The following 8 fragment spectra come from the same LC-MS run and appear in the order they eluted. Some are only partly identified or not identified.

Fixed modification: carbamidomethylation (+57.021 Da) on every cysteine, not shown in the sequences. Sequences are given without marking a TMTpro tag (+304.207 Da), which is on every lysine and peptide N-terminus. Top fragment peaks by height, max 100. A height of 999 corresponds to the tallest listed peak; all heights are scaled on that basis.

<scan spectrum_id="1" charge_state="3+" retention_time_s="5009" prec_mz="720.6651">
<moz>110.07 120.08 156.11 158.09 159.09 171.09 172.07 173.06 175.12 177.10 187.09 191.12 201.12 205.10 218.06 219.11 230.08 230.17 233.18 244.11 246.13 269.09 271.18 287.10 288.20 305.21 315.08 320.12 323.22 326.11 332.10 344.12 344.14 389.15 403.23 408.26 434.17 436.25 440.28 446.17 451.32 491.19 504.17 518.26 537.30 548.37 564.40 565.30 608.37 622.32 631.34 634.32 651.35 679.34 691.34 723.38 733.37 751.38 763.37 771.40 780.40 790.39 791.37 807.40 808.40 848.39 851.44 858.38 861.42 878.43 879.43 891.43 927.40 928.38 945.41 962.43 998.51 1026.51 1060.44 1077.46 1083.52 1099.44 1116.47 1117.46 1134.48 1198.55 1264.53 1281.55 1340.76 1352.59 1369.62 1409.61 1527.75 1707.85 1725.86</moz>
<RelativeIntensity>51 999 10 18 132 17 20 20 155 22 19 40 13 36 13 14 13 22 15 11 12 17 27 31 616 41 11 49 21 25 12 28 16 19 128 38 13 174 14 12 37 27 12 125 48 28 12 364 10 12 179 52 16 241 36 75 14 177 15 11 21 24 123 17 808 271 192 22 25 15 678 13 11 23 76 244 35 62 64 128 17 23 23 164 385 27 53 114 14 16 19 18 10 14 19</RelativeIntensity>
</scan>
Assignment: MEWGAFGDNGCLDDIR (prob. 80%); MEWGAFGDNGCLDDLR (prob. 15%)
Ions assigned for the leading candidate: y(1) 175.12; y(2) 288.20; y(3) 403.23; y(4) 518.26; y(5) 631.34; y(6) 791.37; y(7) 848.39; y(8) 962.43; y(9) 1077.46; y(10) 1134.48; y(11) 1281.55; y(12) 1352.59; y(13) 1409.61; b(1) 436.25; b(2) 565.30; b(3) 751.38; b(4) 808.40; b(5) 879.43; b(6) 1026.51; b(7) 1083.52; b(8) 1198.55; b(10) 1369.62; y(1)-17 158.09; y(2)-17 271.18; y(8)-17 945.41; y(9)-17 1060.44; y(10)-18 1116.47; y(10)-17 1117.46; y(11)-17 1264.53; b(3)-18 733.37; b(4)-18 790.39; b(5)-18 861.42; a(1) 408.26; a(2) 537.30; a(3) 723.38; a(4) 780.40; a(5) 851.44; a(6) 998.51; NG internal 172.07; GD internal 173.06; FG-28 internal 177.10; AF-28 internal 191.12; FG internal 205.10; GC internal 218.06; AF internal 219.11; DN internal 230.08; WG internal 244.11; GDN internal 287.10; FGD internal 320.12; NGC internal 332.10; GDNG internal 344.12; LDD internal 344.14; CLD internal 389.15; FGDN internal 434.17; GCLD internal 446.17; CLDD internal 504.17; imm F 120.08; imm W 159.09; intact tag 305.21

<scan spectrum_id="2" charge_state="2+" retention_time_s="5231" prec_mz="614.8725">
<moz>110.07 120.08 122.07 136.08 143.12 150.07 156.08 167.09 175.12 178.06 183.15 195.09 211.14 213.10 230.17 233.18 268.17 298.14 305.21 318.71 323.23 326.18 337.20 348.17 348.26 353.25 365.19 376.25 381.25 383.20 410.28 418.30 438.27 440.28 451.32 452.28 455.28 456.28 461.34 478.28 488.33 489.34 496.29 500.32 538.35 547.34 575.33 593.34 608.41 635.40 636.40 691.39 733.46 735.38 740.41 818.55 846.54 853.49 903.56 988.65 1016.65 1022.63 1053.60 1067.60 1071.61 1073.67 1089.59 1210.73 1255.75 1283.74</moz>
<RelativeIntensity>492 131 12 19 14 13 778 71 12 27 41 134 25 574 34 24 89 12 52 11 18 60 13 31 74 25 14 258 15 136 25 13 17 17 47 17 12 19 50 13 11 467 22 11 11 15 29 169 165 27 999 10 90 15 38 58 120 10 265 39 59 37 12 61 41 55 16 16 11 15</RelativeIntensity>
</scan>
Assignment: ALFPLGLGH (prob. 99%)
Modified residues: only the fixed ones | Chemical formula: C53[13C]7H94N12[15N]2O13 | Precursor mass error: +0.3 ppm | Bonds covered: 8 of 8
Ions assigned: y(1) 156.08; y(2) 213.10; y(3) 326.18; y(4) 383.20; y(5) 496.29; y(6) 593.34; y(7) 740.41; y(8) 853.49; b(1) 376.25; b(2) 489.34; b(3) 636.40; b(4) 733.46; b(5) 846.54; b(6) 903.56; b(7) 1016.65; b(8) 1073.67; y(2)-18 195.09; y(4)-18 365.19; a(1) 348.26; a(2) 461.34; a(3) 608.41; a(5) 818.55; a(7) 988.65; PL-28 internal 183.15; PL internal 211.14; PLG internal 268.17; PLGL internal 381.25; PLGLG internal 438.27; imm H 110.07; imm F 120.08; intact tag 305.21

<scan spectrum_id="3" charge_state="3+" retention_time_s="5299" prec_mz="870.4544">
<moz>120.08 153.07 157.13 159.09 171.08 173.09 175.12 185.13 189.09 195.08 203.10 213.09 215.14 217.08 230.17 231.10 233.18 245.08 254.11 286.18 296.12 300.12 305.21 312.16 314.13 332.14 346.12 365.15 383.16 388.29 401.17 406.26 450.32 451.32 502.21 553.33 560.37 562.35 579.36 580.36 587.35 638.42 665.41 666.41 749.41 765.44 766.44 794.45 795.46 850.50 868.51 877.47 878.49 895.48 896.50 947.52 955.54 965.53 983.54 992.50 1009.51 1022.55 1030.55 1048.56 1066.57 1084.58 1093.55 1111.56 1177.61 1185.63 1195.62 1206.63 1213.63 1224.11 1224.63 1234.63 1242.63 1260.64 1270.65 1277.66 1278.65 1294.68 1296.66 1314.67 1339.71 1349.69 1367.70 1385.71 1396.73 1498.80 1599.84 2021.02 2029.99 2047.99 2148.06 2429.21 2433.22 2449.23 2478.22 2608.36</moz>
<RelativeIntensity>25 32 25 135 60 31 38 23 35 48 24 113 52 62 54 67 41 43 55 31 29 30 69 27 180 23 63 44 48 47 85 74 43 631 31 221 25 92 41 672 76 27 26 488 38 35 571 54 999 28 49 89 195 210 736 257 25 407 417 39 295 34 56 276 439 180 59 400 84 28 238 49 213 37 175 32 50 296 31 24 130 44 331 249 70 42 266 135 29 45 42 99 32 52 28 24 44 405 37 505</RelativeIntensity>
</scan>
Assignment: TFLETSTETALTN(+0.98)EWEK (prob. 99%)
Modified residues: deamidation on N13 | Chemical formula: C104[13C]14H183N21[15N]4O40 | Precursor mass error: +0.3 ppm | Bonds covered: 16 of 16
Ions assigned: y(1) 451.32; y(2) 580.36; y(3) 766.44; y(4) 895.48; y(6) 1111.56; y(7) 1224.63; y(9) 1396.73; b(1) 406.26; b(2) 553.33; b(3) 666.41; b(4) 795.46; b(5) 896.50; b(6) 983.54; b(7) 1084.58; b(8) 1213.63; b(9) 1314.67; b(10) 1385.71; b(11) 1498.80; b(12) 1599.84; b(15) 2029.99; y(2)-18 562.35; y(3)-17 749.41; y(4)-18 877.47; y(5)-18 992.50; y(6)-18 1093.55; y(7)-18 1206.63; y(8)-18 1277.66; y(8)-17 1278.65; b(5)-18 878.49; b(6)-18 965.53; b(7)-18 1066.57; b(8)-18 1195.62; b(9)-18 1296.66; b(10)-18 1367.70; a(3) 638.42; a(5) 868.51; a(6) 955.54; a(8) 1185.63; AL-28 internal 157.13; TS-18 internal 171.08; TA internal 173.09; AL internal 185.13; TS internal 189.09; ET-28 internal 203.10; ET-18 internal 213.09; LT internal 215.14; TN(+0.98) internal 217.08; ET internal 231.10; N(+0.98)E internal 245.08; TAL internal 286.18; TET-18 internal 314.13; TET internal 332.14; TN(+0.98)E internal 346.12; imm F 120.08; imm W 159.09; intact tag 305.21

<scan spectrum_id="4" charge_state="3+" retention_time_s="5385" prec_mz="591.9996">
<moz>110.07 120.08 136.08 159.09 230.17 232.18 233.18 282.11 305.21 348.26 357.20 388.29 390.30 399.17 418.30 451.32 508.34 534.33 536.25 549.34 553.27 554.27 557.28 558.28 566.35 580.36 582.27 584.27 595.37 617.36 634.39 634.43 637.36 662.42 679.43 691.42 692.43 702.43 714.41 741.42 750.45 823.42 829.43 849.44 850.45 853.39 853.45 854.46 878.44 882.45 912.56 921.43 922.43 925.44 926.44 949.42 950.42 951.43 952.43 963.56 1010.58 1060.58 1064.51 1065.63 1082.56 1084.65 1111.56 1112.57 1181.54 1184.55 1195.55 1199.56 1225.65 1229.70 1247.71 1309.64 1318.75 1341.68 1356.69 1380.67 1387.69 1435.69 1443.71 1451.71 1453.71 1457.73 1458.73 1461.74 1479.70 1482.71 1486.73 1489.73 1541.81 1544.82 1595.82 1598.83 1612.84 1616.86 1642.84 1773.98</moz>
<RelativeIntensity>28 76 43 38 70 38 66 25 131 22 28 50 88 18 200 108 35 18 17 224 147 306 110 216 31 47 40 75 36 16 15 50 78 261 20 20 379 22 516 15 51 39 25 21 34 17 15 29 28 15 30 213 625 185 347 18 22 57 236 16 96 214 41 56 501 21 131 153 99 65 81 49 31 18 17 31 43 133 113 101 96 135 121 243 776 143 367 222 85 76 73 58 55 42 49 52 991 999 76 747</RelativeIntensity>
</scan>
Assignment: IMLPWDPSGK plus a sodium ion in place of a proton (+21.982 Da), site not determined (prob. 90%)
Ions assigned: y(1) 451.32; y(2) 508.34; y(3) 595.37; y(4) 692.43; y(5) 829.43; y(7) 1112.57; y(8) 1225.65; y(9) 1356.69; b(1) 418.30; b(2) 549.34; b(3) 662.42; b(6) 1082.56; a(1) 390.30; a(3) 634.43; prec 1773.98; imm W 159.09; intact tag 305.21

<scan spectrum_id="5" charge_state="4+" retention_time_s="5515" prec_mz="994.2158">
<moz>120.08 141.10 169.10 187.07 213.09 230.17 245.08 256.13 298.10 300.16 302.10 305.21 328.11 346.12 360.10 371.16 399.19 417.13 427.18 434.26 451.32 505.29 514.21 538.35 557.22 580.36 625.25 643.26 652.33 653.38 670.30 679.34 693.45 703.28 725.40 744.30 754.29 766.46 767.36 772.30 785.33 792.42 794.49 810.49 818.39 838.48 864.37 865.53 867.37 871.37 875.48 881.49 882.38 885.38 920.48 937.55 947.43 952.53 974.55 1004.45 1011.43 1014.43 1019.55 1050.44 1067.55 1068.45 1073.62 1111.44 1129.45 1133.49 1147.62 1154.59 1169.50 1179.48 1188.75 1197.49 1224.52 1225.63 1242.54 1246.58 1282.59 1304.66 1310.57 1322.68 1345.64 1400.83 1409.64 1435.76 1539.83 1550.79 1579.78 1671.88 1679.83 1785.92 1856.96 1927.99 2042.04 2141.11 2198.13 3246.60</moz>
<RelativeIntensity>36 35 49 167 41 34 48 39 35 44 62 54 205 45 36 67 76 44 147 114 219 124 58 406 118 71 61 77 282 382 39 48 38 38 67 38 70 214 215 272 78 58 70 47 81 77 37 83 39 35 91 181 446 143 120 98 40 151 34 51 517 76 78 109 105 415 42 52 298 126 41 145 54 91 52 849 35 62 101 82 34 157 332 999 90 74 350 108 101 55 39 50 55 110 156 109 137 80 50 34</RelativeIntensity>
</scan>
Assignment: EAM(+15.99)DDEGELVPDDVSEEIEDLPASDADLDSK at M+1 (prob. 99%)
Modified residues: oxidation on M3 | Chemical formula: C153[13C]14H264N34[15N]4O70S | Bonds covered: 23 of 30
Ions assigned: y(1) 451.32; y(2) 538.35; y(3) 653.38; y(4) 766.46; y(5) 881.49; y(6) 952.53; y(7) 1067.55; y(8) 1154.59; y(9) 1225.63; y(10) 1322.68; y(11) 1435.76; y(12) 1550.79; y(13) 1679.83; b(1) 434.26; b(2) 505.29; b(3) 652.33; b(4) 767.36; b(5) 882.38; b(6) 1011.43; b(7) 1068.45; b(8) 1197.49; b(9) 1310.57; b(10) 1409.64; y(10)-18 1304.66; b(5)-64 818.39; b(5)-18 864.37; b(6)-64 947.43; b(7)-64 1004.45; b(7)-18 1050.44; b(8)-64 1133.49; b(8)-18 1179.48; b(9)-64 1246.58; b(10)-64 1345.64; a(8) 1169.50; PA-28 internal 141.10; PA internal 169.10; EG internal 187.07; PD internal 213.09; DE internal 245.08; PAS internal 256.13; GEL internal 300.16; DEG internal 302.10; PDD internal 328.11; SEE internal 346.12; DDE internal 360.10; PASD internal 371.16; DDEG internal 417.13; VPDD internal 427.18; PDDVS internal 514.21; PASDAD internal 557.22; PDDVSE internal 643.26; intact tag 305.21

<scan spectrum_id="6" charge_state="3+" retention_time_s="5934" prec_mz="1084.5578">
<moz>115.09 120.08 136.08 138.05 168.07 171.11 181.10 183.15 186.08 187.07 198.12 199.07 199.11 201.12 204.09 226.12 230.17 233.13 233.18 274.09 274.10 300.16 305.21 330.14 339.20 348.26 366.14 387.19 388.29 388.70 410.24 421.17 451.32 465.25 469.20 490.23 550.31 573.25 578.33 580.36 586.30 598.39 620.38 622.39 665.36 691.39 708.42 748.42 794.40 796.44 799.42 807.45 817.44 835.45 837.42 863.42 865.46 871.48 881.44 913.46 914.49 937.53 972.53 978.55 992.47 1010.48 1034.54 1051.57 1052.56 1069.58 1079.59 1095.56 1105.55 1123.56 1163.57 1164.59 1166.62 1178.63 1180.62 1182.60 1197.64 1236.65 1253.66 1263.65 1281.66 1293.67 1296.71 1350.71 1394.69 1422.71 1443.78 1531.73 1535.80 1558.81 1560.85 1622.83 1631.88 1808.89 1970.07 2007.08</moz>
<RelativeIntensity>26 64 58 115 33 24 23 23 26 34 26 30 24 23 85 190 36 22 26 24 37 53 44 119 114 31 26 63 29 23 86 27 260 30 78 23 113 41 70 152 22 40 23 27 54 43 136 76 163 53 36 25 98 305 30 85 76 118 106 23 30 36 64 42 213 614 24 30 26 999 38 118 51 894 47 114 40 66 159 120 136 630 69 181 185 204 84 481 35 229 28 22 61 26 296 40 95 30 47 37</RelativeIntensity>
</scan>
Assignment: CLSESELIGELSADFVQPTYQEK (prob. 99%)
Modified residues: only the fixed ones | Chemical formula: C131[13C]14H229N29[15N]4O48S | Precursor mass error: -1.5 ppm | Bonds covered: 22 of 22
Ions assigned: y(1) 451.32; y(2) 580.36; y(3) 708.42; y(4) 871.48; y(5) 972.53; y(6) 1069.58; y(7) 1197.64; y(8) 1296.71; y(9) 1443.78; y(10) 1558.81; b(1) 465.25; b(2) 578.33; b(3) 665.36; b(4) 794.40; b(5) 881.44; b(6) 1010.48; b(7) 1123.56; b(8) 1236.65; b(9) 1293.67; b(10) 1422.71; b(11) 1535.80; b(12) 1622.83; b(14) 1808.89; y(3)-17 691.39; y(6)-18 1051.57; y(6)-17 1052.56; y(7)-17 1180.62; b(5)-18 863.42; b(6)-18 992.47; b(7)-18 1105.55; a(7) 1095.56; IG internal 171.11; PT-18 internal 181.10; GE internal 187.07; QP-28 internal 198.12; PT internal 199.11; LS internal 201.12; QP internal 226.12; SAD internal 274.10; IGE internal 300.16; GELS internal 387.19; YQE internal 421.17; DFVQ internal 490.23; imm F 120.08; imm Y 136.08; intact tag 305.21

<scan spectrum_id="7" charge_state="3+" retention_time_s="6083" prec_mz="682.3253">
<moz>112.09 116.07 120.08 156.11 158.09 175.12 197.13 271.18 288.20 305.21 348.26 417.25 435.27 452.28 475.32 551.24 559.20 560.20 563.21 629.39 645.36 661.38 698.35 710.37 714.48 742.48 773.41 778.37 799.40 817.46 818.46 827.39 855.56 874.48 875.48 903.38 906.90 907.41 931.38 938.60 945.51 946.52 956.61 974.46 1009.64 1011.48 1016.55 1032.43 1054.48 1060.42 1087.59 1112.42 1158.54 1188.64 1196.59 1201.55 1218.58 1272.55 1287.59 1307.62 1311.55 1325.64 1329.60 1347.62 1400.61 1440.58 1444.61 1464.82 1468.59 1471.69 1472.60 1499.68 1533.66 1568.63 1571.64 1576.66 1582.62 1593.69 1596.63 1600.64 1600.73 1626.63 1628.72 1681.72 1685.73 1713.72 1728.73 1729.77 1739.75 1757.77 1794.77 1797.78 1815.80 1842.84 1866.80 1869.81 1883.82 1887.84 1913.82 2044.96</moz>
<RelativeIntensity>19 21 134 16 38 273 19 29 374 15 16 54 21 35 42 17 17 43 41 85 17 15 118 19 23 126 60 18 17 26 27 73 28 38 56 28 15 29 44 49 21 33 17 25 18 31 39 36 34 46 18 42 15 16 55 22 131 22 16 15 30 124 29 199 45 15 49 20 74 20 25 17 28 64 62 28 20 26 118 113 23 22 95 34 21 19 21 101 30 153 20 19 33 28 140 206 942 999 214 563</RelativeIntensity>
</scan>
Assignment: FMDEFFEQVEEIR plus a sodium ion in place of a proton (+21.982 Da), site not determined (prob. 90%)
Ions assigned: y(1) 175.12; y(2) 288.20; y(3) 417.25; y(5) 645.36; y(6) 773.41; y(9) 1218.58; y(10) 1347.62; y(12) 1593.69; b(1) 452.28; b(3) 698.35; b(4) 827.39; b(5) 974.46; b(7) 1272.55; b(8) 1400.61; b(9) 1499.68; b(10) 1628.72; b(11) 1757.77; y(1)-17 158.09; y(2)-17 271.18; y(7)-17 907.41; y(8)-17 1054.48; y(9)-17 1201.55; y(10)-18 1329.60; y(12)-17 1576.66; b(11)-18 1739.75; a(4) 799.40; a(9) 1471.69; a(10) 1600.73; a(11) 1729.77; prec 2044.96; imm R-17 112.09; imm F 120.08; intact tag 305.21

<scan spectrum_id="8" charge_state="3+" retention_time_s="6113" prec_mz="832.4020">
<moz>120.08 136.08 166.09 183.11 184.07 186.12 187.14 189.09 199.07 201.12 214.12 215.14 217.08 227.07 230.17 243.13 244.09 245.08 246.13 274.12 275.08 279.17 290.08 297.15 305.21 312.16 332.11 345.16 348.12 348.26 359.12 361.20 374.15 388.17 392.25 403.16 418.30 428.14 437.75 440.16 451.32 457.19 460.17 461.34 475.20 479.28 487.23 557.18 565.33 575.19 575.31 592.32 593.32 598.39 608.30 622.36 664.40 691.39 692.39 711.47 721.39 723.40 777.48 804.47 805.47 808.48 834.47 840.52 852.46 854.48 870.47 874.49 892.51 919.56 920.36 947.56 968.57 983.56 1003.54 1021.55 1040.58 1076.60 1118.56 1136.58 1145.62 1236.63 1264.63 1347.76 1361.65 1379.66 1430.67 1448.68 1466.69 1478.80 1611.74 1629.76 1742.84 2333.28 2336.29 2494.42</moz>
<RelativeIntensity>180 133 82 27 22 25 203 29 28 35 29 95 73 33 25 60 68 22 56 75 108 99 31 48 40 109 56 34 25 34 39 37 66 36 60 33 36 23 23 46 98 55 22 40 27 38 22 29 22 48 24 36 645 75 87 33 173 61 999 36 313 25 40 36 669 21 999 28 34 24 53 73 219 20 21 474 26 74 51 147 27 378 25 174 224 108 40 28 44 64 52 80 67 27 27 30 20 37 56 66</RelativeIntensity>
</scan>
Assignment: SSNVLSEDQDSYLCNVTLF (prob. 75%); SSNVLSEDQDSYLNCVTLF (prob. 25%)
Ions assigned for the leading candidate: y(1) 166.09; y(2) 279.17; b(1) 392.25; b(2) 479.28; b(3) 593.32; b(4) 692.39; b(5) 805.47; b(6) 892.51; b(7) 1021.55; b(8) 1136.58; b(9) 1264.63; b(10) 1379.66; b(11) 1466.69; b(12) 1629.76; b(13) 1742.84; b(3)-18 575.31; b(6)-18 874.49; b(7)-18 1003.54; b(8)-18 1118.56; b(10)-18 1361.65; b(11)-18 1448.68; b(12)-18 1611.74; a(3) 565.33; a(4) 664.40; a(5) 777.48; LS-18 internal 183.11; NV-28 internal 186.12; TL-28 internal 187.14; SE-28 internal 189.09; SE-18 internal 199.07; LS internal 201.12; NV internal 214.12; TL internal 215.14; SE internal 217.08; ED-18 internal 227.07; DQ internal 244.09; ED internal 245.08; LC-28 internal 246.13; LC internal 274.12; CN internal 275.08; SED internal 332.11; DQD internal 359.12; CNV internal 374.15; LCN internal 388.17; SEDQ internal 460.17; CNVT internal 475.20; LCNV internal 487.23; imm F 120.08; imm Y 136.08; intact tag 305.21

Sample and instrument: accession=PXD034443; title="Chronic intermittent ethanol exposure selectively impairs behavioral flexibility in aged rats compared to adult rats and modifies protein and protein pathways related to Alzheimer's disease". Sample origin: Rattus norvegicus. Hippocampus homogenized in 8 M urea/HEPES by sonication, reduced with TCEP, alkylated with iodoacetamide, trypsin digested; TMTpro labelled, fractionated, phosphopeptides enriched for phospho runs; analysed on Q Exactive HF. The protease here was trypsin. Analysis was carried out on Q Exactive HF.